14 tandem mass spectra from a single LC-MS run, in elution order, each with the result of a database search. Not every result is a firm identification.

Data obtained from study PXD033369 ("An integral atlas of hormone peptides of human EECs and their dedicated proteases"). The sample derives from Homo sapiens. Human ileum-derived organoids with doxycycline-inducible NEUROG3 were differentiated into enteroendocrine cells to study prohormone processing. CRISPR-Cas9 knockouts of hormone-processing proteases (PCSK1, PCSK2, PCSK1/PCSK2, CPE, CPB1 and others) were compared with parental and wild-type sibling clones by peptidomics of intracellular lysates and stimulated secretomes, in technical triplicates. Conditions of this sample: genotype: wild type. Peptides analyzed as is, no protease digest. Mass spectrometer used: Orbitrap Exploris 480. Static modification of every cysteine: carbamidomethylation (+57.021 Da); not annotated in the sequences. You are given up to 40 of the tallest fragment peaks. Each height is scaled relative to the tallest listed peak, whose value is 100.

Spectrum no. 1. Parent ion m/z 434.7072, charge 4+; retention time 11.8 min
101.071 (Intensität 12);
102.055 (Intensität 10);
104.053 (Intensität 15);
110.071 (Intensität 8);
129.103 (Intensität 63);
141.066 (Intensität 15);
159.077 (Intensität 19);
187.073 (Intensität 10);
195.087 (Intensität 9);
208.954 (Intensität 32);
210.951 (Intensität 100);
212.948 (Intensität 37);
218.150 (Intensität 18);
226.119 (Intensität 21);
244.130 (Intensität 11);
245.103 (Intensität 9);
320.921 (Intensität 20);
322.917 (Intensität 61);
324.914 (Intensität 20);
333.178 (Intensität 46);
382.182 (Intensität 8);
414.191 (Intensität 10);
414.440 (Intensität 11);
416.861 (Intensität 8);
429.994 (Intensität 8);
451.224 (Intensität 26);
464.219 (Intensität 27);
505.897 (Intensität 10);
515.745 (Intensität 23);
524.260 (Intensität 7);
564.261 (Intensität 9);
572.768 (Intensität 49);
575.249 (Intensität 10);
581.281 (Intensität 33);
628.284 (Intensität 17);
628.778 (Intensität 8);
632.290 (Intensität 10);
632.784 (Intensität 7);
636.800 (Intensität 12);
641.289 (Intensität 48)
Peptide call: GEGHHRVQENQMDKA (0.99)
Monoisotopic mass: 1734.7856 Da
From protein: Secretogranin-1 (CHGB, P05060)
Protein's organism: Homo sapiens
Order not fixed by the main ion series: G1-E2, G3-Q8, K14-A15
Interpreted peaks: {"immonium Q": 101.071, "immonium E": 102.055, "immonium M": 104.053, "immonium H": 110.071, "a2": 159.077, "b2": 187.073, "y2": 218.150, "y3": 333.178, "b10³⁺": 382.182, "b8²⁺": 451.224, "y4": 464.219, "b9²⁺": 515.745, "b10²⁺": 572.768, "y5-NH3": 575.249, "b11-NH3²⁺": 628.284, "b11²⁺": 636.800}

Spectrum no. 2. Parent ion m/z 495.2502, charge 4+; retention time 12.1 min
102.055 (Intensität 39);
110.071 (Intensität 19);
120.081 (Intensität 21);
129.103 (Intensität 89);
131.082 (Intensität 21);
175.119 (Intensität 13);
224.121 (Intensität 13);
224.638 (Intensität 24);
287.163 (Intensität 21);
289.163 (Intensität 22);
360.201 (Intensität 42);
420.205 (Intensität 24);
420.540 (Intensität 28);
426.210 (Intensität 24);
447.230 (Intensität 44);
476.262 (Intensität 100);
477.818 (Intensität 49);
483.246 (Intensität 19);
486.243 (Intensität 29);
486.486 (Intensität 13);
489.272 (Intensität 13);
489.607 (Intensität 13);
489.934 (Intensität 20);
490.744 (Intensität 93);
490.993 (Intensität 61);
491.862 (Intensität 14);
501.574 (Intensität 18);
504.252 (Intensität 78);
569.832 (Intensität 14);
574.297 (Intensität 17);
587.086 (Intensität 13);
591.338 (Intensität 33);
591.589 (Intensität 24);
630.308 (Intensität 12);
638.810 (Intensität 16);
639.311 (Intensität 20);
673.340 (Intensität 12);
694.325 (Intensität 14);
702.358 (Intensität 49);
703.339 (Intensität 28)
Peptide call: VRGYPEEKKEEEGSANR (0.99)
Monoisotopic mass: 1976.9552 Da
From protein: Chromogranin-A (CHGA, P10645)
Protein's organism: Homo sapiens
Order not fixed by the main ion series: V1-Y4, K8-E11
Interpreted peaks: {"immonium E": 102.055, "b2-NH3²⁺": 120.081, "y1": 175.119, "y4²⁺": 224.121, "b5²⁺": 287.163, "y2": 289.163, "y3": 360.201, "y11³⁺": 426.210, "y4": 447.230, "b4": 476.262, "y5-H2O": 486.243, "parent-H2O⁴⁺": 490.744, "parent-NH3⁴⁺": 490.993, "y13³⁺": 501.574, "y5": 504.252, "y10²⁺": 574.297, "y11-NH3²⁺": 630.308, "y11²⁺": 638.810, "y11²⁺+i": 639.311, "b11²⁺": 673.340, "y12-H2O²⁺": 694.325, "b6": 702.358, "y12²⁺": 703.339}

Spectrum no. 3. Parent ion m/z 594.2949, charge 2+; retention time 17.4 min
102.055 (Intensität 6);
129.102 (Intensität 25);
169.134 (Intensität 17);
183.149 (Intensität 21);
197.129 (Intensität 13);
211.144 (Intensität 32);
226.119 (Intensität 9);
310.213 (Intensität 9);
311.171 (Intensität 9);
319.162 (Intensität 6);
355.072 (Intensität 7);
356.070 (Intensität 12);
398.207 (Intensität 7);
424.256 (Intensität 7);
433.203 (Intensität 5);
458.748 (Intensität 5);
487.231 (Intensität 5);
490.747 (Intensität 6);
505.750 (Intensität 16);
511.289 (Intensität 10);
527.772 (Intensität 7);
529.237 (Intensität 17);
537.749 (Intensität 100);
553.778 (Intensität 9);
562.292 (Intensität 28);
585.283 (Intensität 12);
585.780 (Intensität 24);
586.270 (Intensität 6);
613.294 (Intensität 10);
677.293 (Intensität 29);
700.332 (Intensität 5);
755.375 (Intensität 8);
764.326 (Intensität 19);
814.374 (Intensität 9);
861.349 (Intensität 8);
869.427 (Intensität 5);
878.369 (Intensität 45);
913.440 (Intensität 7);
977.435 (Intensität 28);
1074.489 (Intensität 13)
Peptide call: LPVNSPM[Oxidation]NKGD (0.99)
Monoisotopic mass: 1186.5652 Da
From protein: Chromogranin-A (CHGA, P10645)
Protein's organism: Homo sapiens
Order not fixed by the main ion series: P6-M7, K9-G10
Interpreted peaks: {"PV-CO internal": 169.134, "a2": 183.149, "PV internal": 197.129, "b2": 211.144, "b3": 310.213, "PVN internal": 311.171, "y3": 319.162, "PVNS internal": 398.207, "b4": 424.256, "y4": 433.203, "PM[Oxidation]NK internal": 487.231, "b9-NH3²⁺": 490.747, "y10-CH4SO²⁺": 505.750, "b5": 511.289, "b10²⁺": 527.772, "y10-NH3²⁺": 529.237, "y10²⁺": 537.749, "parent-CH4SO²⁺": 562.292, "parent-H2O²⁺": 585.283, "parent-NH3²⁺": 585.780, "y6-CH4SO": 613.294, "y6": 677.293, "y7-CH4SO": 700.332, "b7": 755.375, "y7": 764.326, "y8-CH4SO": 814.374, "y8-NH3": 861.349, "b8": 869.427, "y8": 878.369, "y9-CH4SO": 913.440, "y9": 977.435, "y10": 1074.489}

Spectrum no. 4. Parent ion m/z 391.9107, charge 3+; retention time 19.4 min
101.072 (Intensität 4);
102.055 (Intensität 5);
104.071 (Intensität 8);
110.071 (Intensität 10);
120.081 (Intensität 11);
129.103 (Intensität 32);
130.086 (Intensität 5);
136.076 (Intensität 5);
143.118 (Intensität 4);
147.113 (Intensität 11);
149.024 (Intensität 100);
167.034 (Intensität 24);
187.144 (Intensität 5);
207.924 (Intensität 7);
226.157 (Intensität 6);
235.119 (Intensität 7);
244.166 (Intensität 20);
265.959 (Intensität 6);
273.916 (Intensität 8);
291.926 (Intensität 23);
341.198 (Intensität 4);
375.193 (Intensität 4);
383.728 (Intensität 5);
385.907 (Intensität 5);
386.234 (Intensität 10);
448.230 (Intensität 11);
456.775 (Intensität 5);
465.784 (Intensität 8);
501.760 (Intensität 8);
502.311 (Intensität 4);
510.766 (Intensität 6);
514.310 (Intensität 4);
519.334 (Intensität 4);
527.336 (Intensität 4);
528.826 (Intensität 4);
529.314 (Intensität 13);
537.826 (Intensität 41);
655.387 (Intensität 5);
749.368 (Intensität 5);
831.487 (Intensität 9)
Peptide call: VARLSQKFPK (0.99)
Monoisotopic mass: 1172.7030 Da
From protein: Albumin (ALB, P02769)
Protein's organism: Bos taurus
Order not fixed by the main ion series: R3-S5, K7-F8
Interpreted peaks: {"immonium Q": 101.072, "immonium F": 120.081, "y1-H2O": 129.103, "y1-NH3": 130.086, "a2": 143.118, "y1": 147.113, "y2-H2O": 226.157, "y2": 244.166, "b7-NH3²⁺": 383.728, "parent-H2O³⁺": 385.907, "parent-NH3³⁺": 386.234, "b8-H2O²⁺": 456.775, "b8²⁺": 465.784, "y8²⁺": 502.311, "b9²⁺": 514.310, "y4": 519.334, "b5": 527.336, "y9-H2O²⁺": 528.826, "y9-NH3²⁺": 529.314, "y9²⁺": 537.826, "b6": 655.387}

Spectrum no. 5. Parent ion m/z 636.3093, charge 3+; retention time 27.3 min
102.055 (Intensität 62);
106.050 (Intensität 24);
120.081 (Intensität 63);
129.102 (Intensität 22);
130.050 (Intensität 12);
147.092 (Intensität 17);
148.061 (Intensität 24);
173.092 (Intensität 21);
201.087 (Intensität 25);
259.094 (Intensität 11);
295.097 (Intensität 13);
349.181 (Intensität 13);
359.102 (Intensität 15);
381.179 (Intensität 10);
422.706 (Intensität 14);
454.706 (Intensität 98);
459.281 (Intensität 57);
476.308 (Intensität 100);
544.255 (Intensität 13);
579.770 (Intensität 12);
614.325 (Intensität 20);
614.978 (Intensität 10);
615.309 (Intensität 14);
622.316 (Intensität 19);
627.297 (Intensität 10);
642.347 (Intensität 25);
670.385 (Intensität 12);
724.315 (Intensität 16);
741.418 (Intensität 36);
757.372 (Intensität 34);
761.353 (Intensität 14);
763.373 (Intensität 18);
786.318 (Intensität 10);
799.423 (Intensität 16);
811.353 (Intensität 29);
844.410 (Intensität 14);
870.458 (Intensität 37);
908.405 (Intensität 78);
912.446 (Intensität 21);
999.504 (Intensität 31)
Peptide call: AELKEAVEEPSSKDVM[Oxidation]E (0.99)
Monoisotopic mass: 1905.8877 Da
From protein: Chromogranin-A (CHGA, P10645)
Protein's organism: Homo sapiens
Order not fixed by the main ion series: A1-E2, L3-A6, S12-D14
Interpreted peaks: {"immonium E": 102.055, "y1-H2O": 130.050, "y1": 148.061, "a2": 173.092, "b2": 201.087, "EE internal": 259.094, "y2": 295.097, "y8-CH4SO²⁺": 422.706, "y8²⁺": 454.706, "b12-NH3²⁺": 627.297, "b6": 642.347, "y6": 724.315, "b7": 741.418, "b14²⁺": 757.372, "y7": 811.353, "y8-CH4SO": 844.410, "b8": 870.458, "y8": 908.405, "b9": 999.504}

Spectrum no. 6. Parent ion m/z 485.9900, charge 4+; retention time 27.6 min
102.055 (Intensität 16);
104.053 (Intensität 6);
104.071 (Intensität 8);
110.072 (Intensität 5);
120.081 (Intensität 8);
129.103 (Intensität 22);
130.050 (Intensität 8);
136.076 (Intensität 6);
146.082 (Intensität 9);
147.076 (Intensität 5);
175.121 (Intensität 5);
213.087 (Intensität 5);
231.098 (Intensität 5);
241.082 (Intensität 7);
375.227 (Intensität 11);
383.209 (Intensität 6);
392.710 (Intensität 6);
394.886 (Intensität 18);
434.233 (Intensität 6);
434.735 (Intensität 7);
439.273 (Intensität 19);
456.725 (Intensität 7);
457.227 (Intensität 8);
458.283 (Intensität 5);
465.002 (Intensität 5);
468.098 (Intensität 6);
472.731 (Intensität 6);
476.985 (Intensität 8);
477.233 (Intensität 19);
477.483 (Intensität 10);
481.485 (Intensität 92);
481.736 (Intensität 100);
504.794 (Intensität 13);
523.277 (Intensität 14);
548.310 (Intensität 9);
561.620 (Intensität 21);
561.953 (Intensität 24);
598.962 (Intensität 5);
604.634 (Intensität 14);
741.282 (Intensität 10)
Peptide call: EEDNRDSSMKLSFRAR (0.99)
Monoisotopic mass: 1939.9170 Da
From protein: Chromogranin-A (CHGA, P10645)
Protein's organism: Homo sapiens
Order not fixed by the main ion series: N4-D6, L11-A15
Interpreted peaks: {"a1": 102.055, "immonium M": 104.053, "immonium F": 120.081, "y1": 175.121, "a2": 231.098, "b2-H2O": 241.082, "y6²⁺": 375.227, "y13⁴⁺": 392.710, "y10³⁺": 394.886, "y7²⁺": 439.273, "parent-H2O⁴⁺": 481.485, "parent-NH3⁴⁺": 481.736, "y8²⁺": 504.794, "y13³⁺": 523.277, "y9²⁺": 548.310, "y14³⁺": 561.620, "y14³⁺+i": 561.953, "y15³⁺": 604.634, "b6-H2O": 741.282}

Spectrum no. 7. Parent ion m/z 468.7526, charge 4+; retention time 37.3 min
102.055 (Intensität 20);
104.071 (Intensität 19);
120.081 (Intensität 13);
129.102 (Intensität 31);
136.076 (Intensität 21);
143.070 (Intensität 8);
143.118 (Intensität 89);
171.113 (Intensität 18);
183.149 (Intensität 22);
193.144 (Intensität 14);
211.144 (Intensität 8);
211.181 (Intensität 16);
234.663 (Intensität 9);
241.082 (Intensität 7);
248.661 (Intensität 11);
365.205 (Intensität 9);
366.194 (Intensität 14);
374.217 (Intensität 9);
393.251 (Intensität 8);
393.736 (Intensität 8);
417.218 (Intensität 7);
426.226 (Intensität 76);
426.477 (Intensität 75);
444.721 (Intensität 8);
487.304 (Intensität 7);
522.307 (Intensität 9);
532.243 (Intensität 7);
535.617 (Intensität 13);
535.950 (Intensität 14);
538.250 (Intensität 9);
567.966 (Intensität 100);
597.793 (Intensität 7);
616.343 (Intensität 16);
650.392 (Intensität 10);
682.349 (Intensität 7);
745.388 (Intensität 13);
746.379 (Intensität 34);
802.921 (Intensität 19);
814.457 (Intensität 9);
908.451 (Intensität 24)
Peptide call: GLPLQVRGYPEEKKEE (0.90)
Monoisotopic mass: 1870.9789 Da
From protein: Chromogranin-A (CHGA, P10645)
Protein's organism: Homo sapiens
Order not fixed by the main ion series: G1-L2, V6-Y9, P10-E16
Interpreted peaks: {"immonium E": 102.055, "immonium Y": 136.076, "a2": 143.118, "b2": 171.113, "y14⁴⁺": 426.226, "y14⁴⁺+i": 426.477, "y7²⁺": 444.721, "y13³⁺": 535.617, "y13³⁺+i": 535.950, "y14³⁺": 567.966, "y11²⁺": 682.349, "y12²⁺": 746.379, "y13²⁺": 802.921}

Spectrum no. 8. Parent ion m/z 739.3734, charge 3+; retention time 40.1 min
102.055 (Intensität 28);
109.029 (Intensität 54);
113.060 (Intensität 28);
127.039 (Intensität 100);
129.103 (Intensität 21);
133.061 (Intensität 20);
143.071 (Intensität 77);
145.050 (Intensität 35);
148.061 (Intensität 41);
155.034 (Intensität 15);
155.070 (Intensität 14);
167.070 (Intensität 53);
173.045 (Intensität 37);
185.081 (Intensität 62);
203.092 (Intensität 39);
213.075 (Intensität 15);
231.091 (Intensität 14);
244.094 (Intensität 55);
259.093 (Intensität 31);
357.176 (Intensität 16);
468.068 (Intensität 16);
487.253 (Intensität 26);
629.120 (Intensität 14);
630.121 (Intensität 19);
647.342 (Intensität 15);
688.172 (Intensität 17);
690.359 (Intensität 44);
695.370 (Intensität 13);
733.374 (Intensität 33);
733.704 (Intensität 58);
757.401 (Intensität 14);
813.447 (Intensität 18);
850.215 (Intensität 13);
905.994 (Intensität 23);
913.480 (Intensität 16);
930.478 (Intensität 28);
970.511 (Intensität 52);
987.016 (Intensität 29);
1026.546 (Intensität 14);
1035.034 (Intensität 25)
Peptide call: DQLAKELTAEKRLEGQEEE (0.90)
Monoisotopic mass: 2215.0968 Da
From protein: Chromogranin-A (CHGA, P10645)
Protein's organism: Homo sapiens
Order not fixed by the main ion series: D1-Q2, A4-A9, E10-E14, G15-Q16
Interpreted peaks: {"immonium E": 102.055, "y1": 148.061, "b2": 244.094, "y2-H2O": 259.093, "b3": 357.176, "parent-H2O³⁺": 733.374, "parent-NH3³⁺": 733.704, "b14²⁺": 813.447, "b16²⁺": 905.994, "y16²⁺": 930.478, "b9": 970.511, "y17²⁺": 987.016, "b18²⁺": 1035.034}

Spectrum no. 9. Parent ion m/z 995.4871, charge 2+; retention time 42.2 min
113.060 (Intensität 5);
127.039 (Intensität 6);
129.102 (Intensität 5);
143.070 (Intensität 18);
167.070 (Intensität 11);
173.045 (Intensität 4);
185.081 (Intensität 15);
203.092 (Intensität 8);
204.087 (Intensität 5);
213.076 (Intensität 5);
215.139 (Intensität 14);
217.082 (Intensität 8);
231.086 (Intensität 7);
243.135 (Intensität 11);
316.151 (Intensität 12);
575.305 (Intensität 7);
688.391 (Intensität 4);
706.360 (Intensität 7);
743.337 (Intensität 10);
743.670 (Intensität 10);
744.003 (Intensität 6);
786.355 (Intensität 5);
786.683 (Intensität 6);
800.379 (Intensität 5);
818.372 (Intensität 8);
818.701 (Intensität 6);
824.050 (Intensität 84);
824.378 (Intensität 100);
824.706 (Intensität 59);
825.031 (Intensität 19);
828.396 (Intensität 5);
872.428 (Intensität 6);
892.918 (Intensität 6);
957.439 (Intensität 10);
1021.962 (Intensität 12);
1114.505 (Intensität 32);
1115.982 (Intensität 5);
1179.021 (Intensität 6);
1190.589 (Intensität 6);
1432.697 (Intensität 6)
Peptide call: SEVLENQSSQAELKEAVE (0.90)
Monoisotopic mass: 1988.9538 Da
From protein: Chromogranin-A (CHGA, P10645)
Protein's organism: Homo sapiens
Order not fixed by the main ion series: S1-E2, L4-E5, N6-Q7, S8-E12, K14-A16, V17-E18
Interpreted peaks: {"b2": 217.082, "b3": 316.151, "y5": 575.305, "y6": 688.391, "b7": 800.379, "b15-NH3²⁺": 828.396, "b16²⁺": 872.428, "y11": 1190.589, "y13": 1432.697}

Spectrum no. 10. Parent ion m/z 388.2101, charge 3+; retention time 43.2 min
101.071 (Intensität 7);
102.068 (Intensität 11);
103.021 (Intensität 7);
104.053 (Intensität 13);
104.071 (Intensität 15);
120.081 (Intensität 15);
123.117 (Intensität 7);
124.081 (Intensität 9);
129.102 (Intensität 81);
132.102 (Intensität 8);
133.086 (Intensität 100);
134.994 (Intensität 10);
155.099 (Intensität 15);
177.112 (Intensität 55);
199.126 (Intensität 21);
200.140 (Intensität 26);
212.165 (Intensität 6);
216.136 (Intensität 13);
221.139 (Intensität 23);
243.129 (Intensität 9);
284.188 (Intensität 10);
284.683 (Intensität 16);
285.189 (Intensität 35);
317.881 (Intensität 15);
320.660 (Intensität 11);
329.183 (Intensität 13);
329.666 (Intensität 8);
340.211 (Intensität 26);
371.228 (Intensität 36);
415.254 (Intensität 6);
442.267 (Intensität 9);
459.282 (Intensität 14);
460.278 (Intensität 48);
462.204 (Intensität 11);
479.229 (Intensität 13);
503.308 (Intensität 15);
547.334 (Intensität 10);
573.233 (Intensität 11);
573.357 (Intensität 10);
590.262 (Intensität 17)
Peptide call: SKMDQLAKEL (0.99)
Monoisotopic mass: 1161.6064 Da
From protein: Chromogranin-A (CHGA, P10645)
Protein's organism: Homo sapiens
Order not fixed by the main ion series: S1-K2, M3-D4, A7-E9
Interpreted peaks: {"immonium Q": 101.071, "immonium M": 104.053, "y1": 132.102, "b2": 216.136, "AKE internal": 329.183, "y3-H2O": 371.228, "y4-H2O": 442.267, "y4": 460.278, "b4": 462.204, "b5-NH3": 573.233, "y5": 573.357, "b5": 590.262}

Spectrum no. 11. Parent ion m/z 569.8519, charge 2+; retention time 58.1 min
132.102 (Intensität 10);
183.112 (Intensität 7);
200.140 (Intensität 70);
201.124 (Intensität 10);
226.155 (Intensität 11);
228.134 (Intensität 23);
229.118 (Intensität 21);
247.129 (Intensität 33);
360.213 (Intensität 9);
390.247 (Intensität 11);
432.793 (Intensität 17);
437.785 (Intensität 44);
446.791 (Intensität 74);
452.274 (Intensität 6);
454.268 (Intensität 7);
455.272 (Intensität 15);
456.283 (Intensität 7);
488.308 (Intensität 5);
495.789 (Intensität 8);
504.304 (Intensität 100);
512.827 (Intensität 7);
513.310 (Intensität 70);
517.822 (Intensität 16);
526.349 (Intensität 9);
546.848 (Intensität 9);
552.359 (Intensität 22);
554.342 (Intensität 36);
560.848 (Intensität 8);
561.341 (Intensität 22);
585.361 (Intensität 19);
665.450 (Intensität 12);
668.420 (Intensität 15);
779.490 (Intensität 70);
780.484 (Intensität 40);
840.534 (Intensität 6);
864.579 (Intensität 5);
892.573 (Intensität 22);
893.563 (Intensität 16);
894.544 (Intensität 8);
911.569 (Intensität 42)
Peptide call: NLARVPKLDL (0.99)
Monoisotopic mass: 1137.6870 Da
From protein: Secretogranin-1 (CHGB, P05060)
Protein's organism: Homo sapiens
Order not fixed by the main ion series: none
Interpreted peaks: {"y1": 132.102, "a2": 200.140, "PK internal": 226.155, "b2": 228.134, "y2-H2O": 229.118, "y2": 247.129, "y3": 360.213, "b7²⁺": 390.247, "b8-H2O²⁺": 437.785, "b8²⁺": 446.791, "PKLD internal": 454.268, "b4": 455.272, "y8²⁺": 456.283, "y4": 488.308, "b9-NH3²⁺": 495.789, "b9²⁺": 504.304, "y9²⁺": 512.827, "a5": 526.349, "b5": 554.342, "parent-H2O²⁺": 560.848, "parent-NH3²⁺": 561.341, "y5": 585.361, "b7": 779.490, "y7": 840.534, "a8": 864.579, "b8": 892.573, "y8-H2O": 893.563, "y8-NH3": 894.544, "y8": 911.569}

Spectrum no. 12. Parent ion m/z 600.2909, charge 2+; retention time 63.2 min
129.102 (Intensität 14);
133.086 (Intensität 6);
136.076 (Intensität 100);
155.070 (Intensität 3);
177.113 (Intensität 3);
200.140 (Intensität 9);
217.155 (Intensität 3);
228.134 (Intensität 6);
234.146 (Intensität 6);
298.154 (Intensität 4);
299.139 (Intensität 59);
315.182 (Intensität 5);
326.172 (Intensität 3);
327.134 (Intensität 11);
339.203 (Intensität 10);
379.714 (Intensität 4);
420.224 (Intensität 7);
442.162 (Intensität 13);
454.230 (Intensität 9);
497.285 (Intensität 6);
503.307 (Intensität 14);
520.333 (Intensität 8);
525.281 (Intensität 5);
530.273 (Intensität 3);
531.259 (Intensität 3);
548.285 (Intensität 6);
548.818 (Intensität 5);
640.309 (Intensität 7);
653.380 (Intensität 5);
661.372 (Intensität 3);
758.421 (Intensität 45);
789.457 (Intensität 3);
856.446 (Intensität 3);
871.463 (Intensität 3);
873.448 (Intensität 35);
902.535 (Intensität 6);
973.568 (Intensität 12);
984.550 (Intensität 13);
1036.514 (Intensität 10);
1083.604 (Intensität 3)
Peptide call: YYDPLQWKS (0.99)
Monoisotopic mass: 1198.5659 Da
From protein: Secretogranin-1 (CHGB, P05060)
Protein's organism: Homo sapiens
Order not fixed by the main ion series: K8-S9
Interpreted peaks: {"immonium Y": 136.076, "y2": 234.146, "a2": 299.139, "WK internal": 315.182, "DPL internal": 326.172, "b2": 327.134, "PLQ internal": 339.203, "y6²⁺": 379.714, "y3": 420.224, "b3": 442.162, "DPLQ internal": 454.230, "PLQW internal": 525.281, "y4-H2O": 530.273, "y4-NH3": 531.259, "y4": 548.285, "PLQWK internal": 653.380, "y5": 661.372, "y6": 758.421, "y7": 873.448, "y8": 1036.514}

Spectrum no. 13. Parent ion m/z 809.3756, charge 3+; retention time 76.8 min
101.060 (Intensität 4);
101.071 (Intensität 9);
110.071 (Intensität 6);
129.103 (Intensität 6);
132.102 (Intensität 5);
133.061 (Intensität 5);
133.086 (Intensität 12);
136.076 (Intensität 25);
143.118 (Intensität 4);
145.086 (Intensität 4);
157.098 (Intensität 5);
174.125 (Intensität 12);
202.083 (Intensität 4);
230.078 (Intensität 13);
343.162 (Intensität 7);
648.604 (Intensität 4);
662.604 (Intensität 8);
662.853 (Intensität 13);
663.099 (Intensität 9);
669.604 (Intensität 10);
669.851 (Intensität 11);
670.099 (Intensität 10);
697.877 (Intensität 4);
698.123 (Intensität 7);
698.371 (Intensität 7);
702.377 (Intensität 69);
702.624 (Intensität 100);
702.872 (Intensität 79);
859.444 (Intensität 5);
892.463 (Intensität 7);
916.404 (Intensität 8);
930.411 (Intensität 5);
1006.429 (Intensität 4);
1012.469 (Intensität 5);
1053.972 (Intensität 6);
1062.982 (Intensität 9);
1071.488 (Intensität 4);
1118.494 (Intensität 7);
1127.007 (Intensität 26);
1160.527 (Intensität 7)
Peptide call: NDLEDKNSPFYYDWHSLQVG-[Amidated] (0.90)
Monoisotopic mass: 2425.0975 Da
From protein: FXYD domain-containing ion transport regulator 3 (FXYD3, Q14802)
Protein's organism: Homo sapiens
Order not fixed by the main ion series: N1-D2, E4-S8, P9-F10, Y11-S16, V19-G20
Interpreted peaks: {"immonium Q": 101.071, "immonium H": 110.071, "immonium Y": 136.076, "y2": 174.125, "a2": 202.083, "b2": 230.078, "b3": 343.162, "b8": 916.404, "b16²⁺": 1006.429, "b17-H2O²⁺": 1053.972, "b17²⁺": 1062.982, "b18-NH3²⁺": 1118.494, "b18²⁺": 1127.007, "b10": 1160.527}

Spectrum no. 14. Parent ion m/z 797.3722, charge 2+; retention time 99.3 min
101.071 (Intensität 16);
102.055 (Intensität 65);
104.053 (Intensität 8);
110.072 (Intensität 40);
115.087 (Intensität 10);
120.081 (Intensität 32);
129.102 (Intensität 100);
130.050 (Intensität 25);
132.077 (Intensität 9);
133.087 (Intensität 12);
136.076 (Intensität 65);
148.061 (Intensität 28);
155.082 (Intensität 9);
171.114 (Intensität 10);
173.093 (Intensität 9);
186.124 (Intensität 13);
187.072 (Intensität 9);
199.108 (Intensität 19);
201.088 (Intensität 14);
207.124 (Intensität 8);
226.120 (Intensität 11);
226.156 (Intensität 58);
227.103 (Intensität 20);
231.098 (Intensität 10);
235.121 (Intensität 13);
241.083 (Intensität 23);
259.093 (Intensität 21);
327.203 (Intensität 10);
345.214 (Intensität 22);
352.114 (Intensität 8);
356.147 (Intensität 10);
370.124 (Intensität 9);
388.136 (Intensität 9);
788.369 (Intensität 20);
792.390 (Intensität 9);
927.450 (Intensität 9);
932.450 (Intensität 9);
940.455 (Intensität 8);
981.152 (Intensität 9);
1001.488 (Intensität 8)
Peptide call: no confident match